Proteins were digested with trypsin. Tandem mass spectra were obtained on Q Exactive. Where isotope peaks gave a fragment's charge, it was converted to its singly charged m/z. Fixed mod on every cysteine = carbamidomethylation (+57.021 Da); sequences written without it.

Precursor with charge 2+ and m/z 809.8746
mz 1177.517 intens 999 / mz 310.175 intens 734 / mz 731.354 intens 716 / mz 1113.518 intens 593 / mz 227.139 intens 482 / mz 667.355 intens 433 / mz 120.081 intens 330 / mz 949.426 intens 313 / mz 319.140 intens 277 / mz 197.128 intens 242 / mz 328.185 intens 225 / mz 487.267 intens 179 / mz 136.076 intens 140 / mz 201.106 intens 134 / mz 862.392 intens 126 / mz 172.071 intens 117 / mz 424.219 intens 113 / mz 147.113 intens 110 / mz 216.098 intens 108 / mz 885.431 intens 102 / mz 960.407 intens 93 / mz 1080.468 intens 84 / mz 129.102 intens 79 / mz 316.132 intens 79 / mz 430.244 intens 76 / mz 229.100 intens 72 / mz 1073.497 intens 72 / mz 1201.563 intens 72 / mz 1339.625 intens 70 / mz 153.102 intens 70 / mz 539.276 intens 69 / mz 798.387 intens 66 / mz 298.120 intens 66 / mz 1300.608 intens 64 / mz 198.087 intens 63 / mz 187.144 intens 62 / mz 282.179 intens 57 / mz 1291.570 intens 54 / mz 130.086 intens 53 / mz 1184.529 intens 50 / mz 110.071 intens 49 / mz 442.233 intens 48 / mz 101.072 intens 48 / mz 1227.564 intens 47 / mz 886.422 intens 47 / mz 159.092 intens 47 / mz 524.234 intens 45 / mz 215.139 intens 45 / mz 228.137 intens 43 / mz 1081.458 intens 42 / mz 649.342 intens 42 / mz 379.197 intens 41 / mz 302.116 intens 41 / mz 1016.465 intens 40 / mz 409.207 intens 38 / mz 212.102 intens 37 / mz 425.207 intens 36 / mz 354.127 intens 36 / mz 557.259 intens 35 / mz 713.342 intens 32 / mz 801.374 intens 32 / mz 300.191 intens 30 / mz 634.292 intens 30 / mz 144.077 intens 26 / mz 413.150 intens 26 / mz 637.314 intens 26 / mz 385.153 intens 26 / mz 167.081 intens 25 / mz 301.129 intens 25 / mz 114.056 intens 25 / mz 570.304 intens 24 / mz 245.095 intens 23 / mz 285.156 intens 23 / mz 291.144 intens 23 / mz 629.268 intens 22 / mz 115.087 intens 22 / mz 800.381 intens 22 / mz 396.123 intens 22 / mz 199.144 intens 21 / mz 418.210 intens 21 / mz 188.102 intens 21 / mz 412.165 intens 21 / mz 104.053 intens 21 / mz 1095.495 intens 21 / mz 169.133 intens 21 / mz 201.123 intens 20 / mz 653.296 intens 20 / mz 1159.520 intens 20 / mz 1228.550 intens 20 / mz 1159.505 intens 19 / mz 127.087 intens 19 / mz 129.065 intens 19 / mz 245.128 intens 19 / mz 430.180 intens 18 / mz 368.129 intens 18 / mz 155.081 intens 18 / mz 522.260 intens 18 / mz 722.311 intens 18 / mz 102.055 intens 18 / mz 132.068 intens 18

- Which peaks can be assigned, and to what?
  1177.517 → y10
310.175 → b3-18
731.354 → y6
1113.518 → y10-64
227.139 → b2
667.355 → y6-64
949.426 → y8
197.128 → int(LT-18)
328.185 → b3
487.267 → y4
201.106 → int(PM-28)
862.392 → y7
424.219 → b4-18
147.113 → y1
216.098 → int(TN)
885.431 → y8-64
1080.468 → y9
129.102 → y1-18
316.132 → int(PMS)
430.244 → y3
229.100 → int(PM)
539.276 → b5
298.120 → int(PMS-18)
198.087 → int(TN-18)
187.144 → int(LT-28)
1291.570 → y11
130.086 → y1-17
442.233 → b4
1227.564 → y11-64
159.092 → immonium W
215.139 → int(LT)
302.116 → int(PM(+15.99)G)
1016.465 → y9-64
212.102 → int(NP)
425.207 → b4-17
300.191 → a3
114.056 → b1
570.304 → y5-64
245.095 → int(PM(+15.99))
199.144 → a2
188.102 → int(TN-28)
104.053 → immonium M
653.296 → b6-17
1159.505 → y10-18
127.087 → int(GP-28)
155.081 → int(GP)
522.260 → b5-17

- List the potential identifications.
  (+42.01)-ALTNPMSMPM(+15.99)GPWK
Chance of being right: 0.99
Alternatives: n/a

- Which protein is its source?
  Crystallin, beta A1b (cryba1b, Q6DGY4), residues 2 to 15.

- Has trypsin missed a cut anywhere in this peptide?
  None were missed.

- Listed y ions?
  y1, y3, y4, y6, y7, y8, y9, y10 and y11.